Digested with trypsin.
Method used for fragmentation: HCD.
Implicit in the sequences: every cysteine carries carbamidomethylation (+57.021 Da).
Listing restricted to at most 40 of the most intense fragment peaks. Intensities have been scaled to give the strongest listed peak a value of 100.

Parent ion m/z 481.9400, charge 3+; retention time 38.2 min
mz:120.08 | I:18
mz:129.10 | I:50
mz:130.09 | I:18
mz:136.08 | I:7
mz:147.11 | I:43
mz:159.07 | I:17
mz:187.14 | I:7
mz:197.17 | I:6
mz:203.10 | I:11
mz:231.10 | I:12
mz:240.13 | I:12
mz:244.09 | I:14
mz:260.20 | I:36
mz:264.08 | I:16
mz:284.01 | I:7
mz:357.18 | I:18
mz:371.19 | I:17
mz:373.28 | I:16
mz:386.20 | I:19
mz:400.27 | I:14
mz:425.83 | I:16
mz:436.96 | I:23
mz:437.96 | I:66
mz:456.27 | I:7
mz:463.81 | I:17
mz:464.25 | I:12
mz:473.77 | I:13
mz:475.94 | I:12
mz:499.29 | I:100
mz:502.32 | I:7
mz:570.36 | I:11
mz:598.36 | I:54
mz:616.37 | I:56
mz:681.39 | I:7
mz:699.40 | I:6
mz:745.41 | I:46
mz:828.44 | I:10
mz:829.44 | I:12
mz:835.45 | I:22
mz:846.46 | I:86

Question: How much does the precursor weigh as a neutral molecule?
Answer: M = (m/z − 1.00728) × 3 = 1442.798 Da.

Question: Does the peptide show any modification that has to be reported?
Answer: Yes, the peptide bears deamidation on Q7.

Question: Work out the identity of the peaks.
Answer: y1 +K at 147.11 | y2 +L at 260.20 | y3 +L at 373.28 | y3^2 at 187.14 | y4 +E at 502.32 | y5 +N at 616.37 | y6 +Q[+0.9840] at 745.41 | y7 +T at 846.46 | b3 +KQE at 386.20 | b4 +L at 499.29 | b5 +V at 598.36 | b6 +T at 699.40 | b7 +Q[+0.9840] at 828.44 | y1-H2O at 129.10 | y1-NH3 at 130.09 | b2-NH3 at 240.13 | b6-H2O at 681.39 | a5 at 570.36 | parent-H2O^3 at 475.94 | int(TQ[+0.9840]-CO) at 203.10 | int(TQ[+0.9840]) at 231.10 | int(Q[+0.9840]N) at 244.09 | int(NEL) at 357.18 | int(QEL) at 371.19

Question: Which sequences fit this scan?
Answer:
1. KQELVTQ[+0.9840]NELLK [0.98]